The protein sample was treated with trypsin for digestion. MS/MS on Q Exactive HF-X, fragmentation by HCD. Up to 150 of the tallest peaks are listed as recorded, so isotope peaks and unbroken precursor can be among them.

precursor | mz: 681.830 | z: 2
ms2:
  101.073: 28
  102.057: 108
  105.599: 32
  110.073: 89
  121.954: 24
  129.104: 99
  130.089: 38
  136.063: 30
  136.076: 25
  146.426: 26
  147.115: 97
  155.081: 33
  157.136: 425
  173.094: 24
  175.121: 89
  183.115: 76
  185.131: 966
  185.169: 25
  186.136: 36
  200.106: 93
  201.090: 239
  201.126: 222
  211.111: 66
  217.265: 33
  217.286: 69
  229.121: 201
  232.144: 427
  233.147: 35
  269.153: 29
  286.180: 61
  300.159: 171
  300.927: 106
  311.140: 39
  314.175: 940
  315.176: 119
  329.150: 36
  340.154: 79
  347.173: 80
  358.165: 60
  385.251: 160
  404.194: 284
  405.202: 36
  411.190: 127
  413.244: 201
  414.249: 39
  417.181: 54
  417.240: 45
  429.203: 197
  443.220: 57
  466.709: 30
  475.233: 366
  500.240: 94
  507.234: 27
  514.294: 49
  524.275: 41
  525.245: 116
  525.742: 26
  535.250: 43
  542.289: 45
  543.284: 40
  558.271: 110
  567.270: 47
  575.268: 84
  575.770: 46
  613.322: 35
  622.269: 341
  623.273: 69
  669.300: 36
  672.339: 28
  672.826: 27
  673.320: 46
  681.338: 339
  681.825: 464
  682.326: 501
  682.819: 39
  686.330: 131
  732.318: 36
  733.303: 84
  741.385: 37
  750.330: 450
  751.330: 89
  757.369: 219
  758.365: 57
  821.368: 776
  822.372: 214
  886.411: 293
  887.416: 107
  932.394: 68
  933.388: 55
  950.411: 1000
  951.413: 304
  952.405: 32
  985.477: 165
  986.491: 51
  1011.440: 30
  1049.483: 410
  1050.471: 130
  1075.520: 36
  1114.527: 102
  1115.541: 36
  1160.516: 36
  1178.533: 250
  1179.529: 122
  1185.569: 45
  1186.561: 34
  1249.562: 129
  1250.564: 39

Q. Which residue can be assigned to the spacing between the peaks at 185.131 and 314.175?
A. The distance between the peaks is 129.044, which fits the residue mass of glutamate (E), 129.043.

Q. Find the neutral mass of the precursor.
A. From (m/z − 1.00728) × 2 we get 1361.645 Da.

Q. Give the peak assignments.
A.
175.12  y1 +R
232.14  y2 +G
347.17  y3 +D
404.19  y4 +G
475.23  y5 +A
622.27  y6 +M(ox)
750.33  y7 +Q
821.37  y8 +A
411.19  y8++
950.41  y9 +E
1049.48  y10 +V
525.25  y10++
1178.53  y11 +E
1249.56  y12 +A
185.13  b2 +IA
314.18  b3 +E
413.24  b4 +V
542.29  b5 +E
613.32  b6 +A
741.39  b7 +Q
558.27  y6-CH4SO
686.33  y7-CH4SO
732.32  y7-H2O
733.30  y7-NH3
757.37  y8-CH4SO
886.41  y9-CH4SO
932.39  y9-H2O
466.71  y9-H2O++
985.48  y10-CH4SO
1114.53  y11-CH4SO
1160.52  y11-H2O
1185.57  y12-CH4SO
524.28  b5-H2O
157.14  a2
286.18  a3
385.25  a4
514.29  a5
672.83  parent-H2O++
673.32  parent-NH3++
681.83  parent++
173.09  AE-CO internal
200.11  AQ internal
201.09  AE internal
201.13  EV-CO internal
211.11  EV-H2O internal
229.12  EV internal
300.16  AEV internal
311.14  EAQ-H2O internal
329.15  EAQ internal
340.15  EVE-H2O internal
358.17  EVE internal
429.20  AEVE internal
101.07  Q immonium
102.06  E immonium
186.14  b2 isotope
233.15  y2 isotope
315.18  b3 isotope
414.25  b4 isotope
623.27  y6 isotope
682.33  parent++ isotope
751.33  y7 isotope
822.37  y8 isotope
887.42  y9-CH4SO isotope
951.41  y9 isotope
1179.53  y11 isotope
1250.56  y12 isotope

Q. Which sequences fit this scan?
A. {"IAEVEAQM(ox)AGDGR": 0.99}